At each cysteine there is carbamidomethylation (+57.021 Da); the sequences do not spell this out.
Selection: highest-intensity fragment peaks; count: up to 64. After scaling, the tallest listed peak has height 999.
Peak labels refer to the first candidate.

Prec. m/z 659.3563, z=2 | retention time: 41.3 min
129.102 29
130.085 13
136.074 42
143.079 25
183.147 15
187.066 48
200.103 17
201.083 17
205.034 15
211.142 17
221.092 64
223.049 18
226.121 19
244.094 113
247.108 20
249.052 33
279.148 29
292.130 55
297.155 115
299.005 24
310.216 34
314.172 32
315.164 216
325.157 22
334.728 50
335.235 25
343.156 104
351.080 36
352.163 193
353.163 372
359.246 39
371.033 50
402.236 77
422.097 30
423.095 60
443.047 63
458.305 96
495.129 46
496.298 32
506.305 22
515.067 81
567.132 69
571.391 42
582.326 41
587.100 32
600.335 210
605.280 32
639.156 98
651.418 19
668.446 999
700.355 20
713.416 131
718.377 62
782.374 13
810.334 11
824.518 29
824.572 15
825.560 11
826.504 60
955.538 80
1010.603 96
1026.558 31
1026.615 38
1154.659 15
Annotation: 402.236 (y4), 600.335 (y6), 713.416 (y7), 826.504 (y8), 955.538 (y9), 1154.659 (y12), 221.092 (b2), 292.130 (b3), 718.377 (b7), 129.102 (y1-H2O), 130.085 (y1-NH3), 582.326 (y6-H2O), 700.355 (b7-H2O), 136.074 (Imm-Y)
Call: YGAAELLPTPSAK
Confidence in the match: 99%
Other candidates: n/a
Modified residues: none
Chemical formula: C60H96N14O19
Theoretical neutral mass: 1316.6976 Da
Share of listed intensity explained: 20%
Bond coverage: 8 of 12
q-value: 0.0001
Observed mass: 1316.698 Da
Residues the ladder does not order: P8-T9, P10-K13

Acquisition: Experimental condition: organism: Hordeum vulgare; strain: Golden Promise; material: embryo; extract: phosphopeptide enrichment (HAMMOC, titania). The digesting enzyme was trypsin. The experiment used TripleTOF 5600 as its mass spectrometer.